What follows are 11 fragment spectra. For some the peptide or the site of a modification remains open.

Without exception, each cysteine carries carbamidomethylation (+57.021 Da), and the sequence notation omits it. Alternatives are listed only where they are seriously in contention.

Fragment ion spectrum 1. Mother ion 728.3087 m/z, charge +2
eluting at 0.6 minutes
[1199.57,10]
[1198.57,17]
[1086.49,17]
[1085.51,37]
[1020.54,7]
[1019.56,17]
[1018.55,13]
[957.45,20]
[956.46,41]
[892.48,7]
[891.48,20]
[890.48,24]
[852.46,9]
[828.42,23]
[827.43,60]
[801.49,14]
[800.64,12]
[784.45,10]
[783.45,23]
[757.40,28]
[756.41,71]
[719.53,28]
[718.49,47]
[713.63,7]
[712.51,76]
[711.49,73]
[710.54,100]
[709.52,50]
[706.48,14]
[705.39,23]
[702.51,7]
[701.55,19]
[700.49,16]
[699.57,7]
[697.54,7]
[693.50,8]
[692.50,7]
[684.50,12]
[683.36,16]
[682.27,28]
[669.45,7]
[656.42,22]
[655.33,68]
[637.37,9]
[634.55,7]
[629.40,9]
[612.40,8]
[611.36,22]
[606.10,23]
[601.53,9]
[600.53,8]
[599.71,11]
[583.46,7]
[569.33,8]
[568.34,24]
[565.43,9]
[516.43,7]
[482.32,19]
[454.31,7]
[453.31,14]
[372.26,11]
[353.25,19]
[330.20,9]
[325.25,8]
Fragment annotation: b3-H2O at 353.25; y3 at 453.31; b4-H2O at 482.32; y4 at 568.34; y4 isotope at 569.33; b5-H2O at 611.36; b5 at 629.40; y5 at 655.33; y5 isotope at 656.42; b6-H2O at 682.27; b6 at 700.49; y6 at 756.41; y6 isotope at 757.40; b7-H2O at 783.45; b7-H2O isotope at 784.45; b7 at 801.49; y7 at 827.43; y7 isotope at 828.42; y8 at 956.46; y8 isotope at 957.45; y9 at 1085.51; y9 isotope at 1086.49; y10 at 1198.57; y10 isotope at 1199.57
Likeliest peptide: Q(deam)QIEEATSDYDR (prob. 70%) / QQ(deam)IEEATSDYDR (prob. 30%)

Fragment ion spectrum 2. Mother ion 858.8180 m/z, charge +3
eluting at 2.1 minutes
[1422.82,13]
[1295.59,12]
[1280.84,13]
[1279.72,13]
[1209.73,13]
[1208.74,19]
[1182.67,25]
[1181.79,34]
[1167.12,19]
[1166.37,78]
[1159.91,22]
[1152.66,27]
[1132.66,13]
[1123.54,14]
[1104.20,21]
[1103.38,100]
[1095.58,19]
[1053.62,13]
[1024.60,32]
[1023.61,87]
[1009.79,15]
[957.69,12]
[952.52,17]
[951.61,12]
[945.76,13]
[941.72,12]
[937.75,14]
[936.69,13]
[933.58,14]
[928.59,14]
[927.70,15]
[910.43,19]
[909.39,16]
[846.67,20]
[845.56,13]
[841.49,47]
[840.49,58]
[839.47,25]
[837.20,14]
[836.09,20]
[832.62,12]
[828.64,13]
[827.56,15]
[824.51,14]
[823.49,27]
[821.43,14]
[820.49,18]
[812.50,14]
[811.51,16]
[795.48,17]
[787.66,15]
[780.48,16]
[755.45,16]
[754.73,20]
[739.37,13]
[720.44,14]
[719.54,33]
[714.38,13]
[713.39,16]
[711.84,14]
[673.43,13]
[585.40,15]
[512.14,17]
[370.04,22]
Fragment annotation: y5 at 585.40; b14++ at 711.84; b8-NH3 or y15-H2O++ at 823.49; y7 at 827.56; y15++ at 832.62; b8 at 840.49; y17++ at 941.72; y9 at 1023.61; y9 isotope at 1024.60; b11 at 1095.58; y20++ at 1103.38; y10 at 1152.66; y21++ at 1159.91; b22++ at 1166.37; b12 at 1208.74; b12 isotope at 1209.73; b13 at 1279.72; b13 isotope at 1280.84; y11 at 1295.59; b14 at 1422.82
Likeliest peptide: NAALPILFAALLAE(me)EPVEIQNVPK (prob. 90%)

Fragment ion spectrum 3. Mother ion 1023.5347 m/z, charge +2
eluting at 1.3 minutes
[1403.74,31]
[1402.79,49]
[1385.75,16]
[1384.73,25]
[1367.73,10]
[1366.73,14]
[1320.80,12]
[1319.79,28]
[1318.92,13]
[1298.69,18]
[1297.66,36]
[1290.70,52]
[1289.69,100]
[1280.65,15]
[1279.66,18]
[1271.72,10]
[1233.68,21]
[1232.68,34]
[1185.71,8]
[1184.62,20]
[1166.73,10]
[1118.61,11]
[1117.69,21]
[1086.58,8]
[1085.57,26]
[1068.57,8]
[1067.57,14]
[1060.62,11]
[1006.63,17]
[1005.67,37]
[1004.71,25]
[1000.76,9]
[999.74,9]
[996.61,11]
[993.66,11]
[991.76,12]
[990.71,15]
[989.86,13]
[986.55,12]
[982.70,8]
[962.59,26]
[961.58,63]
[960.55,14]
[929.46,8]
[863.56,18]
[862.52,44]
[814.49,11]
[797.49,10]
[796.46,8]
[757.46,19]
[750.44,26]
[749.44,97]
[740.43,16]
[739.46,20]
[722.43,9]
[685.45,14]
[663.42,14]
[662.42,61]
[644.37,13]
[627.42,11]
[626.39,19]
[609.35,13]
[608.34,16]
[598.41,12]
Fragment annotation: b6-H2O at 626.39; b6 at 644.37; y6 at 662.42; y6 isotope at 663.42; b7-H2O at 739.46; y7 at 749.44; y7 isotope at 750.44; b7 at 757.46; b8-H2O at 796.46; b8-NH3 at 797.49; b8 at 814.49; y8 at 862.52; y8 isotope at 863.56; b9 at 929.46; y9 at 961.58; y9 isotope at 962.59; b10 at 986.55; y10 at 1060.62; b11-H2O at 1067.57; b11 at 1085.57; b11 isotope at 1086.58; y11 at 1117.69; y11 isotope at 1118.61; b12-H2O at 1166.73; b12 at 1184.62; b12 isotope at 1185.71; y12 at 1232.68; y12 isotope at 1233.68; y13-H2O at 1271.72; b13-H2O at 1279.66; b13-H2O isotope at 1280.65; y13 at 1289.69; y13 isotope at 1290.70; b13 at 1297.66; b13 isotope at 1298.69; b14-H2O at 1366.73; b14 at 1384.73; y14 at 1402.79; y14 isotope at 1403.74
Likeliest peptide: ENVTSIIGN(deam)GVVLSPSALM(ox)K (prob. 75%) / ENVTSIIGN(deam)GVVLSP(ox)SALMK (prob. 15%)

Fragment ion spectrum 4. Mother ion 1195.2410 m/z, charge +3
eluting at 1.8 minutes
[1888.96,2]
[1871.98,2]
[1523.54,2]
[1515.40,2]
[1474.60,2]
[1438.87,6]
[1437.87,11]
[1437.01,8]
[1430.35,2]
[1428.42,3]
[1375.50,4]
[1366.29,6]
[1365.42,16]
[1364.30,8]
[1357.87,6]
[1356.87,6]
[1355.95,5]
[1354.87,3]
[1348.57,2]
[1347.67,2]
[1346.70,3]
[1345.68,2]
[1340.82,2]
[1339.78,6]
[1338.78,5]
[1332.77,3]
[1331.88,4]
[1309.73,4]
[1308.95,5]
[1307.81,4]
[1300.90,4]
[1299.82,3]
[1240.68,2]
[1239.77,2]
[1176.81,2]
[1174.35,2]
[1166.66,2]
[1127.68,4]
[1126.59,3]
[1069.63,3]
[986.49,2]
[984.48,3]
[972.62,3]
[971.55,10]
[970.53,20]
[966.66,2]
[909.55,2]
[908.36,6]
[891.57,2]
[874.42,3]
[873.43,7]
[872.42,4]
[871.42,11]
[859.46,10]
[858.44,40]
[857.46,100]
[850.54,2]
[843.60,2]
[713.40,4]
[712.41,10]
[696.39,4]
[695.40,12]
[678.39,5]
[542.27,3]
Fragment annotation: none made
Likeliest peptide: none found

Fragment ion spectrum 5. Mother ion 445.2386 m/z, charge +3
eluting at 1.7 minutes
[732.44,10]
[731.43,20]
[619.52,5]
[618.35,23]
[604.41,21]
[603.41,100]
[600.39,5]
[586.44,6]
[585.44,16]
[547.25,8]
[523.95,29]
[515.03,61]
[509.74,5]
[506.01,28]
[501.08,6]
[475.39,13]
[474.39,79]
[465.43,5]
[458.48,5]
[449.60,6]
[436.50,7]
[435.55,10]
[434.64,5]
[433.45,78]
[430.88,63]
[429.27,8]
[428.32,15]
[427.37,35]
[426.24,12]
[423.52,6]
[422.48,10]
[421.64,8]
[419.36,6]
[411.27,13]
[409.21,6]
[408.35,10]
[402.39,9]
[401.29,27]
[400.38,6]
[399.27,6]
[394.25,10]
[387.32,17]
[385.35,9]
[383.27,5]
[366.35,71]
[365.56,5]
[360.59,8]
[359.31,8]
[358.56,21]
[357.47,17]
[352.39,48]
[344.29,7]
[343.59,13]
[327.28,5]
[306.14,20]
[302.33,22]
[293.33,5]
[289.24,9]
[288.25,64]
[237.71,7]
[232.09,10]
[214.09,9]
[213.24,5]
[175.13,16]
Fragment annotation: y1 at 175.13; y4++ at 237.71; y2 at 288.25; y5++ at 302.33; b2 at 306.14; b6++ at 366.35; y3 at 387.32; y7++ at 394.25; b3 at 419.36; b7++ at 430.88; y8++ at 458.48; y4 at 474.39; y4 isotope at 475.39; y9++ at 515.03; b9++ at 523.95; b4 at 547.25; y5 at 603.41; y5 isotope at 604.41; b5 at 618.35; b5 isotope at 619.52; b6 at 731.43; b6 isotope at 732.44
Likeliest peptide: DW(kyn)LQAIESVIR (prob. 90%)

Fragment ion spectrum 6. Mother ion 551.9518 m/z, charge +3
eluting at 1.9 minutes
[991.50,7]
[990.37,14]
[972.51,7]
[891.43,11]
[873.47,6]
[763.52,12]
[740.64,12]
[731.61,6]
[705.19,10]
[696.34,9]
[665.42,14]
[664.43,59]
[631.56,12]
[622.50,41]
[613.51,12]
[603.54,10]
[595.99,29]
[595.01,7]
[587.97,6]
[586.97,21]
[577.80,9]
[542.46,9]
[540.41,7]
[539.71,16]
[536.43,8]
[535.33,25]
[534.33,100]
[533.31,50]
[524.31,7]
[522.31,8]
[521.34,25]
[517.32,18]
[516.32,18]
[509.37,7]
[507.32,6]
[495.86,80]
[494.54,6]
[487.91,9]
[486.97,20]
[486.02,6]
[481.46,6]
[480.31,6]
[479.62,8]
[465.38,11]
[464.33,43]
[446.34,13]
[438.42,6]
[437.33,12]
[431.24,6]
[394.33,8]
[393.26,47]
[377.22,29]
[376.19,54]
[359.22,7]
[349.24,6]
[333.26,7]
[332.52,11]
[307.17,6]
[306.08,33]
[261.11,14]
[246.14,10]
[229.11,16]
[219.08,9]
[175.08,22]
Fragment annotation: y1 at 175.08; y2-NH3 at 229.11; y2 at 246.14; b3-H2O or y3-NH3 at 376.19; y3 at 393.26; y3 isotope at 394.33; b8-H2O++ at 437.33; b8++ or y4-H2O at 446.34; y4 at 464.33; y4 isotope at 465.38; b9-H2O++ at 486.97; b9++ at 495.86; y5-H2O at 533.31; y5-NH3 at 534.33; y5-NH3 isotope at 535.33; b11-H2O++ at 586.97; b11++ at 595.99; b12-H2O++ at 622.50; b12++ at 631.56; y6 at 664.43; y6 isotope at 665.42; b13++ at 705.19; b14++ at 740.64; b8-H2O at 873.47; b8 at 891.43; b9-H2O at 972.51; b9 at 990.37; b9 isotope at 991.50
Likeliest peptide: EM(diox)TSPLSLVISAFAR (prob. 75%)

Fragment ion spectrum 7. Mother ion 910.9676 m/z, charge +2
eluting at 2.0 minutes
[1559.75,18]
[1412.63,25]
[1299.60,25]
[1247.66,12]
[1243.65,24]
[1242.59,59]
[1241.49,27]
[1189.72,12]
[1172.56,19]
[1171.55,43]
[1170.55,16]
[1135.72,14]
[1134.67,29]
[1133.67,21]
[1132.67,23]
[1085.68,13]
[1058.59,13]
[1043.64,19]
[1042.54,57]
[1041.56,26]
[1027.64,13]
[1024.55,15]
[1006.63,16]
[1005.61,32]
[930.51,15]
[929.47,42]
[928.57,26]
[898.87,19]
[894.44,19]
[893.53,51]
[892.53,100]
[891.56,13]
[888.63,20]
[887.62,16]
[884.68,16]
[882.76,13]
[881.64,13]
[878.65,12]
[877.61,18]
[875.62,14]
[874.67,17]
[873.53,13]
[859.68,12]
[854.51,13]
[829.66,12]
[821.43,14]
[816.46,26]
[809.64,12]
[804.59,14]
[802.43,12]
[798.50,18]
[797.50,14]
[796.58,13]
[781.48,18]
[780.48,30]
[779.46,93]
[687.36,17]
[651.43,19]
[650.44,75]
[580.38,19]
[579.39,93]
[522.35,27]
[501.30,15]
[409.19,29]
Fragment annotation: y3 at 409.19; y4 at 522.35; y5 at 579.39; y5 isotope at 580.38; y6 at 650.44; y6 isotope at 651.43; b6 at 687.36; y7 at 779.46; y7 isotope at 780.48; b7 at 816.46; y8 at 892.53; y8 isotope at 893.53; b8 at 929.47; b8 isotope at 930.51; y9 at 1005.61; y9 isotope at 1006.63; b9-H2O at 1024.55; b9 at 1042.54; b9 isotope at 1043.64; y10 at 1134.67; y10 isotope at 1135.72; b10 at 1171.55; b10 isotope at 1172.56; b11 at 1242.59; b11 isotope at 1243.65; y11 at 1247.66; b12 at 1299.60; b13 at 1412.63; b14 at 1559.75
Likeliest peptide: DLSEELQ(deam)ILEAGLFSR (prob. 98%)

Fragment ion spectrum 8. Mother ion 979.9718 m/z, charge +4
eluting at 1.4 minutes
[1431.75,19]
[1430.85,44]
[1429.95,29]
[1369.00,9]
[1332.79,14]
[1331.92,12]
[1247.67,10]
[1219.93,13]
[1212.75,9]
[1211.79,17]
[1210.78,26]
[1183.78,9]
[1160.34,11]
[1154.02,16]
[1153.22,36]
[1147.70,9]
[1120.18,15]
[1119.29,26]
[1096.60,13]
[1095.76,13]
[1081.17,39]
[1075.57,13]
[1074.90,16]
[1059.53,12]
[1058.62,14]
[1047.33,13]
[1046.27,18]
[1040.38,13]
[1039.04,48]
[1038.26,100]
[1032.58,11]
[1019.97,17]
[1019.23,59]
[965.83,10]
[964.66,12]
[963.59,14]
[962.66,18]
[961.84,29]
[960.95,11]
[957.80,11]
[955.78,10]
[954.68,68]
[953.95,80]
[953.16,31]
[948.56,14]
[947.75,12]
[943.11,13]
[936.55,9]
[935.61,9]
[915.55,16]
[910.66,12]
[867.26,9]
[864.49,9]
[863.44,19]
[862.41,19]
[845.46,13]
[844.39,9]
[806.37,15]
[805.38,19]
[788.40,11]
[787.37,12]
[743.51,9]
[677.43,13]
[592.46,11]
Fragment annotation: y11++ at 592.46; b6 at 677.43; y7 at 743.51; b7-H2O at 787.37; b7 at 805.38; b8-H2O at 844.39; b8-NH3 or y23+++ at 845.46; b8 at 862.41; y26+++ at 953.95; y28+++ at 1019.23; y29+++ at 1038.26; b10 at 1058.62; y30+++ at 1081.17; y11 at 1183.78
Likeliest peptide: FLAETDQGPVPVEITEVEDDHVVVDGN(deam)HMLAGQNLK (prob. 50%) / FLAETDQGPVPVEITEVEDDHVVVDGNHMLAGQN(deam)LK (prob. 15%) / FLAETDQGPVPVEITEVEDDHVVVDGNHMLAGQ(deam)NLK (prob. 15%) / FLAETDQGPVPVEITEVEDDHVVVDGNHMLAGQNLK picked at isotope +1 (prob. 10%)

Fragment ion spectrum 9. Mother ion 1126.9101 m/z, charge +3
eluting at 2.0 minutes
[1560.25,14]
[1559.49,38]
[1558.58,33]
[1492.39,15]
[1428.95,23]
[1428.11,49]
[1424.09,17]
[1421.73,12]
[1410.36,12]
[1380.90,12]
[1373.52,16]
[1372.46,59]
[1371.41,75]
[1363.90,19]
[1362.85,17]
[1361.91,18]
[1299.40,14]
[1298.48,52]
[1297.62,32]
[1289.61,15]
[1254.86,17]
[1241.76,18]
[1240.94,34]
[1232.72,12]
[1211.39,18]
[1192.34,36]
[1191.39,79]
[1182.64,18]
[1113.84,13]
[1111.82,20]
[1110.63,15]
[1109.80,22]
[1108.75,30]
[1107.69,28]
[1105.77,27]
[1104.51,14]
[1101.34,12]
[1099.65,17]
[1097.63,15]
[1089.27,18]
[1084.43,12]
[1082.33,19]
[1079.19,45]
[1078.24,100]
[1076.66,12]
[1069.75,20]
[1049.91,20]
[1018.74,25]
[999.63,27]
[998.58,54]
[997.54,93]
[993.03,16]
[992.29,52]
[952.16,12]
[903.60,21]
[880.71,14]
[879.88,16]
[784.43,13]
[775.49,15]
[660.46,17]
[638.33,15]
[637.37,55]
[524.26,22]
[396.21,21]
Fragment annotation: b4-H2O at 396.21; b5-H2O at 524.26; b6-H2O at 637.37; y6 at 660.46; y7 at 775.49; b7-H2O at 784.43; y16++ at 879.88; y8 at 903.60; y18++ at 992.29; y9 at 1018.74; y19++ at 1049.91; y20++ at 1078.24; y22++ at 1191.39; y11 at 1232.72; y23++ at 1240.94; y24++ at 1289.61; b29++ at 1559.49
Likeliest peptide: ENVAQLFN(-nh3)VLLGDSHGLNIETLDKDVALDSR (prob. 40%) / ENVAQ(-nh3)LFNVLLGDSHGLNIETLDKDVALDSR (prob. 15%) / EN(-nh3)VAQLFNVLLGDSHGLNIETLDKDVALDSR (prob. 5%)

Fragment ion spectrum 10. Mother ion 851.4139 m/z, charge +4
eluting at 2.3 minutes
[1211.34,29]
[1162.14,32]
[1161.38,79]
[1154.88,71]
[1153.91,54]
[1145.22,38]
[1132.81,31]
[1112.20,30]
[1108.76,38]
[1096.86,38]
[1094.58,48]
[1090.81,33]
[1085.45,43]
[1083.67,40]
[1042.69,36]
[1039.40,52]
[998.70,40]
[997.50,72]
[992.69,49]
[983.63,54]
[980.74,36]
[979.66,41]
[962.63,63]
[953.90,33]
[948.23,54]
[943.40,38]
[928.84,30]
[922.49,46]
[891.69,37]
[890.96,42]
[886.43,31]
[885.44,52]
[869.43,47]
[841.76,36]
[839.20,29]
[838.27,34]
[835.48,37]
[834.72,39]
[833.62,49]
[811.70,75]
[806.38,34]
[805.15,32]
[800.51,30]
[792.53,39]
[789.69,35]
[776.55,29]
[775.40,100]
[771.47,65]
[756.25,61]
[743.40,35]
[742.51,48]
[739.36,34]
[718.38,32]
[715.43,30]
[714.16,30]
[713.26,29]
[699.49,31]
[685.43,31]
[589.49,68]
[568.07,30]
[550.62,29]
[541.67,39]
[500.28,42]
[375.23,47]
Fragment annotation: y3 at 375.23; b5 at 500.28; y5 at 589.49; y6 at 718.38; y7 at 775.40; y7 isotope at 776.55; b8 at 869.43; b17++ at 891.69; y8 at 922.49; b18++ at 948.23; y18++ at 953.90; y9 at 979.66; b9 at 997.50; b9 isotope at 998.70; b21++ at 1090.81; y10 at 1094.58
Likeliest peptide: NAQGELE(me)IQVGDEVDVALDAVEDGFGETLLSR (prob. 20%) / NAQGE(me)LEIQVGDEVDVALDAVEDGFGETLLSR (prob. 10%)

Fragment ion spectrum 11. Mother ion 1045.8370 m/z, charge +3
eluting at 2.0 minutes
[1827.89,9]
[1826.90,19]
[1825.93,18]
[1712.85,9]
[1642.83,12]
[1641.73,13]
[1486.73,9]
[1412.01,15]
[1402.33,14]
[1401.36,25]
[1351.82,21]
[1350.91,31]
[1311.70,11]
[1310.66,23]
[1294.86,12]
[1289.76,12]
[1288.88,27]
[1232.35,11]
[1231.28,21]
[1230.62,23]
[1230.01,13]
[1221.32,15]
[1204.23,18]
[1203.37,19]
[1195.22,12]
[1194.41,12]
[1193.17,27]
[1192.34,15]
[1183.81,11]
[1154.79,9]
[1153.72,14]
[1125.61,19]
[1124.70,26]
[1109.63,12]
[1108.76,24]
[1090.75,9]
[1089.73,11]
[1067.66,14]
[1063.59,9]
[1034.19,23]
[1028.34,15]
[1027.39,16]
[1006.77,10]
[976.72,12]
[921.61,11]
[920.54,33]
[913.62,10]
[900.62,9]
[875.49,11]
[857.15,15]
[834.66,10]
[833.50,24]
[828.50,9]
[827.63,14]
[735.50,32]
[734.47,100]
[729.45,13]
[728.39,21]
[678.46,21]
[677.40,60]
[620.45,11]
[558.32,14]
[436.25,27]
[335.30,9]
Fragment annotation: y3 at 335.30; y4 at 436.25; y6 at 620.45; y7 at 677.40; y7 isotope at 678.46; b7 at 728.39; b7 isotope at 729.45; y8 at 734.47; y8 isotope at 735.50; y9 at 833.50; y9 isotope at 834.66; b17++ at 857.15; b18++ at 913.62; y10 at 920.54; y10 isotope at 921.61; b20++ at 1006.77; b10 at 1063.59; y11 at 1067.66; b22++ at 1108.76; y12 at 1124.70; y12 isotope at 1125.61; b25-H2O++ at 1221.32; b25++ at 1230.01; y14 at 1310.66; y14 isotope at 1311.70; b28++ at 1350.91; b29++ at 1401.36; y29++ at 1412.01; b16 at 1641.73; b16 isotope at 1642.83; b17 at 1712.85; b18 at 1825.93; b18 isotope at 1826.90
Likeliest peptide: SLLNQN(deam)GDGYGGSLTYAIGEGFSVGGAITTSK (prob. 65%) / SLLN(deam)QNGDGYGGSLTYAIGEGFSVGGAITTSK (prob. 20%) / SLLNQ(deam)NGDGYGGSLTYAIGEGFSVGGAITTSK (prob. 15%)

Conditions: The study profiles the proteome of Salmonella enterica serovar Typhimurium cells infected with the giant phage SPN3US. It compares them with an uninfected culture at 20 minutes post infection. Each sample's gel lane was cut into six slices that were analysed separately. Digestion was done with trypsin. These spectra were measured on LTQ Orbitrap Velos. Low-resolution MS/MS; allow 0.5 m/z on fragment masses.